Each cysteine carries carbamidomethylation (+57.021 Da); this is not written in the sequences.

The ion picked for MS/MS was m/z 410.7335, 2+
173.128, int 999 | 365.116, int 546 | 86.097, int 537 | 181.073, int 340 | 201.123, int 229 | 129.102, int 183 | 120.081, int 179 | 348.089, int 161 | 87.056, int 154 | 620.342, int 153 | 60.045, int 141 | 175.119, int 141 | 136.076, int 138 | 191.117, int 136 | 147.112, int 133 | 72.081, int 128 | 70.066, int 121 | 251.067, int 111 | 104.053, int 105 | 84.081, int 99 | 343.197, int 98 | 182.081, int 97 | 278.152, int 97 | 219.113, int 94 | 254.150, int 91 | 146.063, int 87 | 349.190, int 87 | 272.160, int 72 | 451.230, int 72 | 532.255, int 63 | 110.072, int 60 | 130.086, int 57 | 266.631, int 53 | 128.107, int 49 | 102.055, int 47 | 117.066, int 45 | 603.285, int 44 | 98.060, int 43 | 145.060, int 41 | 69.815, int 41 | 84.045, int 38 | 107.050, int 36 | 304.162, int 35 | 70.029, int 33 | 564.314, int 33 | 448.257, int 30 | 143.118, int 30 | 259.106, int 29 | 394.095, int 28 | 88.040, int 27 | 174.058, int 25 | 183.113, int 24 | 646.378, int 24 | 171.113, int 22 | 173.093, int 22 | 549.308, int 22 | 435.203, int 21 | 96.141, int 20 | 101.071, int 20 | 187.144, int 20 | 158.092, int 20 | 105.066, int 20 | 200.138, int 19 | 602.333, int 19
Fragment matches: 147.11 y(1), 278.15 y(2), 349.19 y(3), 448.26 y(4), 549.31 y(5), 620.34 y(6), 201.12 b(2), 272.16 b(3), 129.10 y(1)-H2O, 130.09 y(1)-NH3, 602.33 y(6)-H2O, 183.11 b(2)-H2O, 254.15 b(3)-H2O, 60.05 a(1), 173.13 a(2), 143.12 int. VA-CO, 171.11 int. VA, 173.09 int. AT, 343.20 int. ATVA, 72.08 V immonium, 84.08 K-NH3 immonium, 86.10 L/I immonium, 104.05 M immonium
Suggested sequence: SIATVAMK (confidence 98%)
Modifications: none
Precursor error: +0.0 ppm
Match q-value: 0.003

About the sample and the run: Conditions of this sample: organism: Heteractis magnifica; material: tentacle tissue. Proteolytic enzyme: trypsin. Mass spectrometer Q Exactive, fragmentation HCD.